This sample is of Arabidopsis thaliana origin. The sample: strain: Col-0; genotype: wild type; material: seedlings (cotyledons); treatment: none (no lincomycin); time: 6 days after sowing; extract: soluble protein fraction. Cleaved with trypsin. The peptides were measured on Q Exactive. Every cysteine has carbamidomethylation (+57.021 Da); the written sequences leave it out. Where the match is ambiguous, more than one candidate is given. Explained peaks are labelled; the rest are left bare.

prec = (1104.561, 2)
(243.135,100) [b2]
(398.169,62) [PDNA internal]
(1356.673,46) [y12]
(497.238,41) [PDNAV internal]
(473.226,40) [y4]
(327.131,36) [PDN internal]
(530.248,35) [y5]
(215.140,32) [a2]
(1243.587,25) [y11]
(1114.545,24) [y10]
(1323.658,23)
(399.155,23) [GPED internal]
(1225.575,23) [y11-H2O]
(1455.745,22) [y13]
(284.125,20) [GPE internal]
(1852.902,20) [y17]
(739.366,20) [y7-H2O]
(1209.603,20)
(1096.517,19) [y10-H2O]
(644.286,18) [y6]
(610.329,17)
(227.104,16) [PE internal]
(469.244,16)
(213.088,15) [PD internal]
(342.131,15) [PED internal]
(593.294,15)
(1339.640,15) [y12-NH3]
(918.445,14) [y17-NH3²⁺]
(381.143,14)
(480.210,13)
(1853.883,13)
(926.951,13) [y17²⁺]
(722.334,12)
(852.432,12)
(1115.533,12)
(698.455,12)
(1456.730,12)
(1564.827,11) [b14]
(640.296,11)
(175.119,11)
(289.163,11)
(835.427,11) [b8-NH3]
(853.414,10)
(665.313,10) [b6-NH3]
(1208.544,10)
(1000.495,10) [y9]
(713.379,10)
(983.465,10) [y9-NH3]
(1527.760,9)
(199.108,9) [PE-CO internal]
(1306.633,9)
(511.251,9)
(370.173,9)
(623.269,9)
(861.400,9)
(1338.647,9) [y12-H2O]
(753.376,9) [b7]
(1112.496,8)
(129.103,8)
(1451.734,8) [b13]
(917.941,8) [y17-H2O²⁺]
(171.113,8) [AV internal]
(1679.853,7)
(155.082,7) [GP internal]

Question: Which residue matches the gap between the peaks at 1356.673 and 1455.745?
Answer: Difference 99.072, in line with valine (V) (residue mass 99.068).

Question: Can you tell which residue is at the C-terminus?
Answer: The residue is leucine or isoleucine (L/I).

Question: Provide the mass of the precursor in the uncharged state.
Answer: Taking the proton mass 1.00728 off the m/z and then multiplying by 2 gives 2207.107 Da.

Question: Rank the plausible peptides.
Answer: LEIPDNAVLENKDINGPEDL
Assignment confidence: 99%

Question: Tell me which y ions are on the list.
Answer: y4, y5, y6, y9, y10, y11, y12, y13 and y17.

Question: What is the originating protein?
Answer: UTP--glucose-1-phosphate uridylyltransferase 1 (UGP1, P57751), residues 451 to 470; it is shared, with other genes numbering 2.

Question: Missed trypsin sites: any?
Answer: 1: after K12.

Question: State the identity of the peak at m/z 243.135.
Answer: The m/z 243.135 peak is b2, meaning the first 2 residues (LE), charge 1+.